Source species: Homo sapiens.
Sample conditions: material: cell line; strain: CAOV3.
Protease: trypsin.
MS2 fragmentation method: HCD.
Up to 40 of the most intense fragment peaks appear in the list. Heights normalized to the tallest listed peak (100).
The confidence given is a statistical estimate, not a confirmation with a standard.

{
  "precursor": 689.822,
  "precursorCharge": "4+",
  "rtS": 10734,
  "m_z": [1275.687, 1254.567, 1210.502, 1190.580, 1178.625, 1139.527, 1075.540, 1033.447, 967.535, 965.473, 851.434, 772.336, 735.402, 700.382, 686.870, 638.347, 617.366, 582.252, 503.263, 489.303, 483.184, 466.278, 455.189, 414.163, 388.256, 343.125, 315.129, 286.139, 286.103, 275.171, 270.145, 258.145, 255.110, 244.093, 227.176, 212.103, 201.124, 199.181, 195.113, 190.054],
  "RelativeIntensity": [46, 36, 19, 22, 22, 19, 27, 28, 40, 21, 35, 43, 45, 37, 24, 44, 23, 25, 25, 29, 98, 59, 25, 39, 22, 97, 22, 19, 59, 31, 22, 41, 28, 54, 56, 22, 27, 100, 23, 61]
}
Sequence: LLEDGEDFNLGDALDSSNSM(ox)QTIQK (90%)
PTMs: oxidation on M20
Theoretical neutral mass: 2755.2494 Da
Explained intensity: 39%
Bonds covered: 11 of 24
Organism: Homo sapiens
Residues whose order the peaks leave open: E3-D7, F8-N9, L10-L14, S19-M20, Q24-K25
Fragment matches: 199.181 a2+ | 227.176 b2+ | 244.093 int. GDA | 258.145 y2-NH3+ | 275.171 y2+ | 286.139 int. LGD | 388.256 y3+ | 489.303 y4+ | 617.366 y5+ | 772.336 b7+ | 851.434 y7+ | 965.473 y8+ | 1033.447 b9+ | 1075.540 y10-CH4SO+ | 1139.527 y10+ | 1254.567 y11+